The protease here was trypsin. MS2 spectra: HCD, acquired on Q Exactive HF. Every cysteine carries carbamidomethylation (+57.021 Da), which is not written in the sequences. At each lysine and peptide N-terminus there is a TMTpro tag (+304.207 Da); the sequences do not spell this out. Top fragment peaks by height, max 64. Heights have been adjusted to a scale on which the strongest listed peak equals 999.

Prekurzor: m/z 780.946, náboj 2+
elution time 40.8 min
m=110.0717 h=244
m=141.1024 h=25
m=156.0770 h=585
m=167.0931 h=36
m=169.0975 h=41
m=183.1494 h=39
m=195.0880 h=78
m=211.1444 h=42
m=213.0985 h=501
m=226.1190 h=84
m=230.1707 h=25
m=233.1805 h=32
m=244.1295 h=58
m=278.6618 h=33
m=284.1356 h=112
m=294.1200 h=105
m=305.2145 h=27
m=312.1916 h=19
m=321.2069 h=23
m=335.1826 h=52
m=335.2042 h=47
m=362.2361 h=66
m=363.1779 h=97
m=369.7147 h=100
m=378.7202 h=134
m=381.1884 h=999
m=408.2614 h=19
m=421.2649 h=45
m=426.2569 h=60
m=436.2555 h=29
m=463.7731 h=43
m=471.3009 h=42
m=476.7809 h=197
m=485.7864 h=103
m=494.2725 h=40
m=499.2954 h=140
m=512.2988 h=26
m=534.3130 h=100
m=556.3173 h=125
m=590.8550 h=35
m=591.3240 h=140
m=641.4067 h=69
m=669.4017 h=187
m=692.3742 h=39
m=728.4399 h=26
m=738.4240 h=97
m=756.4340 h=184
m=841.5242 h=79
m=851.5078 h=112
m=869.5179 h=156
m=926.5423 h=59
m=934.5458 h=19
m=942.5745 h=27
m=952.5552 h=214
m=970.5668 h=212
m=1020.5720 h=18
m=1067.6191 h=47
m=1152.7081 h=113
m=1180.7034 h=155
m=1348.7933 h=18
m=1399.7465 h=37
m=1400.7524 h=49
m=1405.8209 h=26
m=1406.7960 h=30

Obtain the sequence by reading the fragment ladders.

The 2+ precursor ion, m/z 780.946, has neutral mass 1559.877 Da.

Beginning at water plus a proton (19.018), read the y ions from the C-terminus:
y1 156.0770: +137.0592 = H
y2 213.0985: +57.0215 = G
y3 284.1356: +71.0371 = A
y4 381.1884: +97.0528 = P
y5 494.2725: +113.0841 = L/I
y6 591.3240: +97.0515 = P
y7 692.3742: +101.0502 = T
MH+ minus the last y ion: 868.51 = an unresolved gap

Reading the b ions from the N-terminus, with a proton (1.007) as the start:
b1 362.2361: +361.2288 = G with the terminal +304.21
b2 499.2954: +137.0593 = H
b3 556.3173: +57.0219 = G
b4 669.4017: +113.0844 = L/I
b5 756.4340: +87.0323 = S
b6 869.5179: +113.0839 = L/I
b7 970.5668: +101.0489 = T
b8 1067.6191: +97.0523 = P
b9 1180.7034: +113.0843 = L/I
b11 1348.7933: +168.0899 = a gap that fits A + P (order open)
b12 1405.8209: +57.0276 = G
Subtracting water and the last b ion from MH+: 137.05 = H

Assigned peptide GHGLSITPLPAGH, theoretical mass 1559.874 Da. The mass differences alone cannot distinguish L from I.

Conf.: very high, 99%
Fragment matches: y4 (381.19) | y1 (156.08) | y2 (213.10) | imm H (110.07) | b7-H2O (952.56) | b7 (970.57) | b7-H2O^2 (476.78) | b4 (669.40) | b5 (756.43) | b6 (869.52) | b9 (1180.70) | y6 (591.32) | b2 (499.30) | b3 (556.32) | a9 (1152.71) | y3 (284.14) | b6-H2O (851.51) | b7^2 (485.79) | b8^2 (534.31) | b5-H2O (738.42) | y4-H2O (363.18) | int(PAG) (226.12) | a6 (841.52) | y2-H2O (195.09) | a4 (641.41) | b1 (362.24) | b6-H2O^2 (426.26) | b8 (1067.62) | a2 (471.30) | int(PL) (211.14) | int(PA) (169.10) | y5 (494.27) | y7 (692.37) | int(PL-CO) (183.15) | b9^2 (590.86) | int(PLPAG) (436.26) | a7 (942.57) | whole tag (305.21) | b12 (1405.82) | a5 (728.44) | int(PA-CO) (141.10) | int(ITP) (312.19) | b11 (1348.79)